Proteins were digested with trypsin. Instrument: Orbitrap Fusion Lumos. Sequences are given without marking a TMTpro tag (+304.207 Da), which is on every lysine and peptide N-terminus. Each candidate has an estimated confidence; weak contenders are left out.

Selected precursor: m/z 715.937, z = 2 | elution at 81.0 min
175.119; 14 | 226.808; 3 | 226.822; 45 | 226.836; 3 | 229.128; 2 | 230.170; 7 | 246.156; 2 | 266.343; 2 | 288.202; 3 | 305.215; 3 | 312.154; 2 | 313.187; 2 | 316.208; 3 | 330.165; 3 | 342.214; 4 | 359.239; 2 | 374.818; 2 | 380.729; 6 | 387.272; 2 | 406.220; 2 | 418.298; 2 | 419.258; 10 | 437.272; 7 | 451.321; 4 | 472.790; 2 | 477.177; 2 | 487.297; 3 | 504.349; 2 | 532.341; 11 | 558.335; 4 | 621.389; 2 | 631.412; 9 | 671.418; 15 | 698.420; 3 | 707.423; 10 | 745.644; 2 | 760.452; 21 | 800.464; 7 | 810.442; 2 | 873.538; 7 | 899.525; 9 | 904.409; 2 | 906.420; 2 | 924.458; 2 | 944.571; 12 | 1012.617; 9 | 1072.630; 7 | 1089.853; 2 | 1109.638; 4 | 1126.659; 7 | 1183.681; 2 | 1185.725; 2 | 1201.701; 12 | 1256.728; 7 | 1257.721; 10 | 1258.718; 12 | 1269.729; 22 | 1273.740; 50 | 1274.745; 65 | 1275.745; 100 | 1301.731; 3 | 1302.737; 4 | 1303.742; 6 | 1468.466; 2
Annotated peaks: {"175.119": "y1 +R", "246.156": "y2 +A", "359.239": "y3 +L", "487.297": "y4 +Q", "558.335": "y5 +A", "671.418": "y6 +L", "800.464": "y7 +E", "899.525": "y8 +V", "1012.617": "y9 +L", "419.258": "b1 +N", "532.341": "b2 +L", "631.412": "b3 +V", "760.452": "b4 +E", "873.538": "b5 +L", "944.571": "b6 +A", "1072.630": "b7 +Q", "1185.725": "b8 +L", "229.128": "y2-NH3", "342.214": "y3-NH3", "504.349": "a2", "707.423": "precursor-NH3^2+", "313.187": "int. LAQ", "305.215": "tag ion"}
Candidate: NLVELAQLAR (99%)
Explained intensity: 28%
Cleavages seen: 9 of 9
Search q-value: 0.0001
Neutral mass: 1429.859 Da
Stretches of unproven order: none